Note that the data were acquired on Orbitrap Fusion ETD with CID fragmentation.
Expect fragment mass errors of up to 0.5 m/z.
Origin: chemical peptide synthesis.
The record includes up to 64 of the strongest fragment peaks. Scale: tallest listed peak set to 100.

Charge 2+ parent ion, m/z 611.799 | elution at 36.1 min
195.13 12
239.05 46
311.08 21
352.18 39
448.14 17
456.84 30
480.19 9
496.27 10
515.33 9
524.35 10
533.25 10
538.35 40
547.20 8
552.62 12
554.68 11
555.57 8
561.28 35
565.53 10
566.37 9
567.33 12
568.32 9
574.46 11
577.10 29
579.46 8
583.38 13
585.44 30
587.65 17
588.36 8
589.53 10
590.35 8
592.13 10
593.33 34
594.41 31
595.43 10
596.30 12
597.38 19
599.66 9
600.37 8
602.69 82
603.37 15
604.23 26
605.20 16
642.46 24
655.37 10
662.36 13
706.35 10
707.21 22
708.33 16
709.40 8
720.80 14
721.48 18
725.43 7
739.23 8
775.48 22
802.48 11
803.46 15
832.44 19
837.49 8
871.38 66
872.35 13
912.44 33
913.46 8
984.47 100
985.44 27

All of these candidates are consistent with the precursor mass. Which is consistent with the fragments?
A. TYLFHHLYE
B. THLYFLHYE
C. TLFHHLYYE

The answer is THLYFLHYE, option B.

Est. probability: 99%
Peak annotations: y2 +YE (311.08); y3 +H (448.14); y4 +L (561.28); y5 +F (708.33); y6 +Y (871.38); y7 +L (984.47); b2 +TH (239.05); b3 +L (352.18); b4 +Y (515.33); b5 +F (662.36); b6 +L (775.48); b7 +H (912.44); b7++ (456.84); b8++ +Y (538.35); precursor-H2O++ (602.69); y5 isotope (709.40); y6 isotope (872.35); b7 isotope (913.46); y7 isotope (985.44)